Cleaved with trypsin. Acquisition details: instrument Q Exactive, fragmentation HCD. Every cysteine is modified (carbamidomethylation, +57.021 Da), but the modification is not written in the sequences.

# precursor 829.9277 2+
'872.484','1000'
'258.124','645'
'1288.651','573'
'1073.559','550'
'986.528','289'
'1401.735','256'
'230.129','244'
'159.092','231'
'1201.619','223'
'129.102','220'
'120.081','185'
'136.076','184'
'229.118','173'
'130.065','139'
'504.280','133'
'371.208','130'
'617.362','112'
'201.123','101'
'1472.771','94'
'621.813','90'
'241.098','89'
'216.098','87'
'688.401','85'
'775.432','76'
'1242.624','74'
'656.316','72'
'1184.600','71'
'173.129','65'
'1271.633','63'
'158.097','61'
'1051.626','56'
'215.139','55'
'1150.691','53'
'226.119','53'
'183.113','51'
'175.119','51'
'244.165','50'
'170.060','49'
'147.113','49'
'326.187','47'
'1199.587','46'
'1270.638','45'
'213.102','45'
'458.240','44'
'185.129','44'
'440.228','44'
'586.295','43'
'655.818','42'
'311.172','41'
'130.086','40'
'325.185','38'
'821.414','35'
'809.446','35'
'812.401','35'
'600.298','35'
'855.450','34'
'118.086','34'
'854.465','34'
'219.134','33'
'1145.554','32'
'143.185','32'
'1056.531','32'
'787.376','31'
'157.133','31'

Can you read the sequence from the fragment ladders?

With m/z 829.9277 and charge 2+, the precursor has a neutral mass of 1657.841 Da.

y series, C-terminal end first, starting from the mass of water plus a proton (19.018):
y1 118.086: +99.068 = V
y2 219.134: +101.048 = T
y4 504.280: +285.146 = possibly E + R, or V + W (order not shown)
y5 617.362: +113.082 = L/I
y6 688.401: +71.039 = A
y7 775.432: +87.031 = S
y8 872.484: +97.052 = P
y9 986.528: +114.044 = N
y10 1073.559: +87.031 = S
y11 1201.619: +128.060 = Q
y12 1288.651: +87.032 = S
y13 1401.735: +113.084 = L/I
y14 1472.771: +71.036 = A
From the last y ion to the whole peptide (MH+): 186.08 = W

With a proton (1.007) as the starting point, the b ladder from the N-terminus reads:
b2 258.124: +257.117 = possibly A + W, or E + Q (order not shown)
b3 371.208: +113.084 = L/I
b4 458.240: +87.032 = S
b5 586.295: +128.055 = Q
b7 787.376: +201.081 = possibly N + S (order not shown)

Together the steps give WALSQSNPSAL[gap 285.146]TV, with each open stretch written as its mass. Mass does not tell L from I, so L stands for either.

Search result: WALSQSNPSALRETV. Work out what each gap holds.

285.146: RE, 285.144 by calculation
Its calculated mass is 1657.842 Da, and the precursor gives 1657.841.

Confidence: 99%
Fragment matches: 872.484 y8+, 258.124 b2+, 1288.651 y12+, 1073.559 y10+, 986.528 y9+, 1401.735 y13+, 230.129 a2+, 159.092 imm(W), 1201.619 y11+, 504.280 y4+, 371.208 b3+, 617.362 y5+, 201.123 y2-H2O+, 1472.771 y14+, 216.098 int. SQ, 688.401 y6+, 775.432 y7+, 1184.600 y11-NH3+, 1271.633 y12-NH3+, 1270.638 y12-H2O+, 458.240 b4+, 185.129 int. AL, 440.228 b4-H2O+, 586.295 b5+, 821.414 precursor-NH3++, 855.450 y8-NH3+, 118.086 y1+, 219.134 y2+, 1056.531 y10-NH3+, 787.376 b7+, 157.133 int. AL-CO